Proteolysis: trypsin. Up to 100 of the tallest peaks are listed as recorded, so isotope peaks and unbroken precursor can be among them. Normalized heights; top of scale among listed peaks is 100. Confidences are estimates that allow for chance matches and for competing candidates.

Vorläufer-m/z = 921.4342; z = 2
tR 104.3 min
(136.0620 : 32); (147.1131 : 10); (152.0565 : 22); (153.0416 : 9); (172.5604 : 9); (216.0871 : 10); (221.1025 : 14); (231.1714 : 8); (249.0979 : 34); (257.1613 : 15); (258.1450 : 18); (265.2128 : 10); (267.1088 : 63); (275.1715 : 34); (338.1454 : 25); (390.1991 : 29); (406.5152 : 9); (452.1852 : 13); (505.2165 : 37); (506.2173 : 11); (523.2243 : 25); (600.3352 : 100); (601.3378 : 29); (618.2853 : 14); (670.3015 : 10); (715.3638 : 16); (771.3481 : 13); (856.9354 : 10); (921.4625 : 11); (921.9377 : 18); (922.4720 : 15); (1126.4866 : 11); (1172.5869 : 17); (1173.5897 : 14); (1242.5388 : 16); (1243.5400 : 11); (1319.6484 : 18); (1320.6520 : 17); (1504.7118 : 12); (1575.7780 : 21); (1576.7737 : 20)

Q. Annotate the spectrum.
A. y1 +K 147.11; y2 +Q 275.17; y3 +D 390.20; y5 +PI 600.34; y6 +D 715.36; y10 1172.59; y11 +F 1319.65; y13 +NA 1504.71; y14 +A 1575.78; b2 +EH 267.11; b3 +A 338.15; b4 +N 452.19; b5 +A 523.22; b6 +F 670.30; b7 +T 771.35; b11 1242.54; y2-18 257.16; y2-17 258.15; b2-18 249.10; b5-18 505.22; b5-18 13C 506.22; y5 13C 601.34; y10 13C 1173.59; b11 13C 1243.54; y11 13C 1320.65; y14 13C 1576.77

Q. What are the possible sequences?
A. EHANAFTELNDPIDQK [firm, 99%]